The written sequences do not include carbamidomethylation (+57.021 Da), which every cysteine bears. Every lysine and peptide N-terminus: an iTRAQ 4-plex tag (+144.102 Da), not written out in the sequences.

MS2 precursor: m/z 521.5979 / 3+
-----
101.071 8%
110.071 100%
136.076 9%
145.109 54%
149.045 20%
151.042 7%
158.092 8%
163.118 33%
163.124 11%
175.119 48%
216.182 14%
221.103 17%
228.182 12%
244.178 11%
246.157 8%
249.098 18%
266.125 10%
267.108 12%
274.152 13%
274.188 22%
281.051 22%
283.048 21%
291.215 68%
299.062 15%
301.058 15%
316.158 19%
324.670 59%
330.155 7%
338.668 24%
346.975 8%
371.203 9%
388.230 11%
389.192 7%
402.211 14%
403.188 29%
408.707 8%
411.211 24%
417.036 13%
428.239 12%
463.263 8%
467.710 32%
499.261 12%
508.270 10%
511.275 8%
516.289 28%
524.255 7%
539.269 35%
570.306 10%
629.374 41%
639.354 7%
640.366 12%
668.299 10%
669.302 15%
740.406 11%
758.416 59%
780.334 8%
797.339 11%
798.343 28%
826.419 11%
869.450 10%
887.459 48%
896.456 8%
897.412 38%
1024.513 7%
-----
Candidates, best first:
1. EHQHEEIQNVR, confident
Modifications: only the fixed ones
Elemental formula: C62[13C]3H103N22[15N]O22
Precursor error: -0.0 ppm
Bond coverage: 10 of 10
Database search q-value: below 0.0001
Protein match: Atlastin-3 (Atl3, Q91YH5)
Position in protein: 240-250
Stretches of unproven order: none
Fragment annotation:
-----
101.071 8% [immonium Q]
110.071 100% [immonium H]
136.076 9% [none]
145.109 54% [intact tag]
149.045 20% [none]
151.042 7% [none]
158.092 8% [y1-NH3]
163.118 33% [none]
163.124 11% [none]
175.119 48% [y1]
216.182 14% [none]
221.103 17% [none]
228.182 12% [none]
244.178 11% [none]
246.157 8% [a1]
249.098 18% [HE-H2O internal]
266.125 10% [HQ internal]
267.108 12% [HE internal]
274.152 13% [b1]
274.188 22% [y2]
281.051 22% [none]
283.048 21% [none]
291.215 68% [none]
299.062 15% [none]
301.058 15% [none]
316.158 19% [none]
324.670 59% [none]
330.155 7% [b4-NH3^2]
338.668 24% [b4^2]
346.975 8% [none]
371.203 9% [y3-NH3]
388.230 11% [y3]
389.192 7% [none]
402.211 14% [none]
403.188 29% [b5^2]
408.707 8% [none]
411.211 24% [b2]
417.036 13% [none]
428.239 12% [none]
463.263 8% [none]
467.710 32% [b6^2]
499.261 12% [y4-NH3]
508.270 10% [none]
511.275 8% [a3]
516.289 28% [y4]
524.255 7% [b7^2]
539.269 35% [b3]
570.306 10% [none]
629.374 41% [y5]
639.354 7% [none]
640.366 12% [none]
668.299 10% [none]
669.302 15% [none]
740.406 11% [y6-H2O]
758.416 59% [y6]
780.334 8% [none]
797.339 11% [none]
798.343 28% [none]
826.419 11% [none]
869.450 10% [y7-H2O]
887.459 48% [y7]
896.456 8% [none]
897.412 38% [none]
1024.513 7% [y8]
-----

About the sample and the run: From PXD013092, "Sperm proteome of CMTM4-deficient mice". The biological material was derived from Mus musculus. The enzyme used for digestion was trypsin. The instrument in this experiment was Q Exactive.